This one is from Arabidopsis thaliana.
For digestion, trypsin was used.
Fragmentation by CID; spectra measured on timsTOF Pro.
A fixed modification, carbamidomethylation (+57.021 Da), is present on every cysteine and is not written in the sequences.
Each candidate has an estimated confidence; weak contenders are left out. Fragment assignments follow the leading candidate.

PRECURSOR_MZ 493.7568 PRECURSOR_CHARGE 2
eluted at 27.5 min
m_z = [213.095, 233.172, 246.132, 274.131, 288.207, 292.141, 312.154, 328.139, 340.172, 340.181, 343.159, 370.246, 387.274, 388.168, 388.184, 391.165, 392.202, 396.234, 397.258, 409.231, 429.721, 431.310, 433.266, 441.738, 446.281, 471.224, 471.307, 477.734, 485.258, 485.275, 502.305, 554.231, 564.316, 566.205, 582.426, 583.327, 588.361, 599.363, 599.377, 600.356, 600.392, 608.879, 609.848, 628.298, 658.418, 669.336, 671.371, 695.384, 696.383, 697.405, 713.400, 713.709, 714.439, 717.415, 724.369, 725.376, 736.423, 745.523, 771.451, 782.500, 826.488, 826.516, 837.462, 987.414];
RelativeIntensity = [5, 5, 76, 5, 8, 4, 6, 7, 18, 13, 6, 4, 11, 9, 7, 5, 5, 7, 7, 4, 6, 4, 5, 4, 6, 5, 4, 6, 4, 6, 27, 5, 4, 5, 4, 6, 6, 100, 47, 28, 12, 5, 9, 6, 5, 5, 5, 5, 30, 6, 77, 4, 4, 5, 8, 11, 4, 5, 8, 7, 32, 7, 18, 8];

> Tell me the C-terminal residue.
Arginine, written R.

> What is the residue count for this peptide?
8 residues.

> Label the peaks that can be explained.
[(288.207, "y2 +IR"), (387.274, "y3 +V"), (502.305, "y4 +D"), (599.363, "y5 +P"), (713.400, "y6 +N"), (826.488, "y7 +L"), (388.168, "b3 +CLN"), (370.246, "y3-17"), (485.275, "y4-17"), (695.384, "y6-18"), (696.383, "y6-17"), (246.132, "a2")]

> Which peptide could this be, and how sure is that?
CLNPDVIR - 99%

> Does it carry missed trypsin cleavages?
None.